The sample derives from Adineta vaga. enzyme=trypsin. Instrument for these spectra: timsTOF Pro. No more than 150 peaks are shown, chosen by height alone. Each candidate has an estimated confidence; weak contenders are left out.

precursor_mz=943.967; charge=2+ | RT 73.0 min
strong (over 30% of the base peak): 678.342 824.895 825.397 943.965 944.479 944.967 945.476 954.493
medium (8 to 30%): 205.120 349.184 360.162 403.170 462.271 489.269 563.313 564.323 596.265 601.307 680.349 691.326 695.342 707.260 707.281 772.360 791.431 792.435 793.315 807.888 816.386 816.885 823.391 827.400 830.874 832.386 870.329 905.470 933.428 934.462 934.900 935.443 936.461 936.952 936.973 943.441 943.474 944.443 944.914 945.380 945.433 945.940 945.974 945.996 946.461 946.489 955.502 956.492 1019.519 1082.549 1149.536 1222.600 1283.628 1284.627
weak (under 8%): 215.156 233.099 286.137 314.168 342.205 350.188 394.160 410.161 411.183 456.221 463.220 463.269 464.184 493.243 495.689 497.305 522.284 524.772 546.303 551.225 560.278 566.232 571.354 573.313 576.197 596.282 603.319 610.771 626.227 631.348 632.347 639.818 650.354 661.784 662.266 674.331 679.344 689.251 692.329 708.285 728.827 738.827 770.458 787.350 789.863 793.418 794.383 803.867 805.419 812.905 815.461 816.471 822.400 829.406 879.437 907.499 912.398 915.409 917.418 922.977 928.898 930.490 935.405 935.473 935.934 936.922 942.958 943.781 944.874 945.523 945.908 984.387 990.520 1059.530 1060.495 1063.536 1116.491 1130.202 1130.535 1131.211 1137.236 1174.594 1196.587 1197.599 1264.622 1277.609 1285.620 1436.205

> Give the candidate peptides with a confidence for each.
1. VIDFESNQYLDTISSR (prob. 99%)

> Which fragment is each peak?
{"349.184": "y3+", "350.188": "y3+ isotope", "462.271": "y4+", "463.269": "y4+ isotope", "563.313": "y5+", "678.342": "y6+", "679.344": "y6+ isotope", "691.326": "b6+", "692.329": "b6+ isotope", "787.350": "b7-H2O+", "791.431": "y7+", "792.435": "y7+ isotope", "915.409": "b8-H2O+", "933.428": "b8+", "935.443": "precursor-NH3++", "936.461": "y8-H2O+", "943.965": "precursor++", "954.493": "y8+", "955.502": "y8+ isotope", "1082.549": "y9+", "1196.587": "y10+", "1197.599": "y10+ isotope", "1283.628": "y11+", "1284.627": "y11+ isotope", "1285.620": "y11+ 2nd isotope"}
Likely also present: LMDMSEYNPLVEEYR [z=2] - y4+ 596.265, y5+ 695.342, y7+ 905.470, b8+ 984.387, y8+ 1019.519